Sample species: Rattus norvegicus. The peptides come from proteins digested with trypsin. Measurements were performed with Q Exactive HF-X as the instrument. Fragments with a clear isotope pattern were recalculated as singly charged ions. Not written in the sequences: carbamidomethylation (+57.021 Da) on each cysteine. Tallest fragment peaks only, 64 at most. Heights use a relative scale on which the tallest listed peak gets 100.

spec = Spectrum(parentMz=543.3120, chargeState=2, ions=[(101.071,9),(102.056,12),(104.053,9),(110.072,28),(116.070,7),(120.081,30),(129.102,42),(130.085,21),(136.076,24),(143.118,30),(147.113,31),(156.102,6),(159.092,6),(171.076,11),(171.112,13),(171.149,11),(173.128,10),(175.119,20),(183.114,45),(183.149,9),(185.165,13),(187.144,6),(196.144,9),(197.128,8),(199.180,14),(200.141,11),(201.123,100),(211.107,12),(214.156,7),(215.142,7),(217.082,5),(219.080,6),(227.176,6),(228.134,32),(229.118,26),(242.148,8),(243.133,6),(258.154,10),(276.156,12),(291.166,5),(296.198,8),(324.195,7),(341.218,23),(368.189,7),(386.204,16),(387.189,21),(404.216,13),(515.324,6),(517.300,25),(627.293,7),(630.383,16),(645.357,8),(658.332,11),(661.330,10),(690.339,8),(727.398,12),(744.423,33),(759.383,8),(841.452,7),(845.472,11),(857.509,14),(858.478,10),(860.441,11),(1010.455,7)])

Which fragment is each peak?
y1	147.113
y2	276.156
y3	404.216
y4	517.300
y5	630.383
y6	744.423
y7	857.509
b2	229.118
y1-H2O	129.102
y1-NH3	130.085
y3-H2O	386.204
y3-NH3	387.189
y6-NH3	727.398
b2-H2O	211.107
b3-H2O	324.195
a1	102.056
a2	201.123
LNL internal	341.218
immonium Q	101.071

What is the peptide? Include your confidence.
EVLNLLQEK 99%

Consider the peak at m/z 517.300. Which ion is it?
m/z 517.300 is labelled y4, which refers to the last 4 residues (LQEK), charge 1+.

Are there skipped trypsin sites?
The peptide contains none.